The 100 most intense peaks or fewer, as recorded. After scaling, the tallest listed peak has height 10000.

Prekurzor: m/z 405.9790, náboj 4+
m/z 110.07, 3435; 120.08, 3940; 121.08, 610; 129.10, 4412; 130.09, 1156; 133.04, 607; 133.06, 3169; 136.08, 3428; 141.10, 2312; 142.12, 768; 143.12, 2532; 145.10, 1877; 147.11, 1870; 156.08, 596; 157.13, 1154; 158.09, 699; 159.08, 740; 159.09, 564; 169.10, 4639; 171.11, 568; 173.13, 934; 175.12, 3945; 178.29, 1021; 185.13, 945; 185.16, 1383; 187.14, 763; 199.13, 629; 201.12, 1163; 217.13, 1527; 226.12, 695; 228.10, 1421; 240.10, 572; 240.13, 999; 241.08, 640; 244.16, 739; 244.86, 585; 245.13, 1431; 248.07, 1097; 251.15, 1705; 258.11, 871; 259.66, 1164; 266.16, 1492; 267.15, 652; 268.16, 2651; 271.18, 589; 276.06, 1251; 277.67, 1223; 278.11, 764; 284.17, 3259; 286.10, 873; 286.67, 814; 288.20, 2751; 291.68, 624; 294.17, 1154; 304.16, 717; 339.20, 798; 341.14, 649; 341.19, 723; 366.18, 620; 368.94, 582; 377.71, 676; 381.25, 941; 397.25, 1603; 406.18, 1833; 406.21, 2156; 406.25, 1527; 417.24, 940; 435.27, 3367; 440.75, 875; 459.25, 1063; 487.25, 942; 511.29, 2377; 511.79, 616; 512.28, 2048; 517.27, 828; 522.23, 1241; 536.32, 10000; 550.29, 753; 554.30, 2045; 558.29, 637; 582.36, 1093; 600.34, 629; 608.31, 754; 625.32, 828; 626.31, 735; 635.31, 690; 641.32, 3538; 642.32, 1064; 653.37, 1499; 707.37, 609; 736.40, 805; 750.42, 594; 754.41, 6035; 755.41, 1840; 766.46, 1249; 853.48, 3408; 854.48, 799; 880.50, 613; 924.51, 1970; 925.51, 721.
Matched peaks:
147.11: y1 +K
284.17: y2 +H
397.25: y3 +L
199.13: y3^2+
512.28: y4 +D
641.32: y5 +E
754.41: y6 +L
377.71: y6^2+
853.48: y7 +V
924.51: y8 +A
511.29: y9^2+ +P
341.19: y9^3+
600.34: b5
129.10: y1-H2O
130.09: y1-NH3
266.16: y2-H2O
267.15: y2-NH3
736.40: y6-H2O
750.42: b7-H2O
268.16: int. PAV
366.18: int. DLH
381.25: int. PAVL
487.25: int. KQET
625.32: int. PAVLED
110.07: Imm-H
511.79: y9^2+ isotope
642.32: y5 isotope
755.41: y6 isotope
854.48: y7 isotope
925.51: y8 isotope
Putative peptide: LKQETPAVLEDLHK [secure]
Share of listed intensity explained: 35% | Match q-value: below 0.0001 | Protein match: Polyamine-transporting ATPase 13A3 (ATP13A3, Q9H7F0) | Neutral mass: 1619.887 Da | Residues the ladder does not order: L1-T5

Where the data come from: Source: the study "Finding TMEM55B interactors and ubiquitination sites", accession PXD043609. The sample was sourced from Homo sapiens. The sample: strain: U2OS; material: cells; genotype: overexpression of TMEM55B-GFP; extract: GFP immunoprecipitation, gel bands. The sample was digested using trypsin. Instrument = Orbitrap Fusion Lumos; fragmentation = HCD.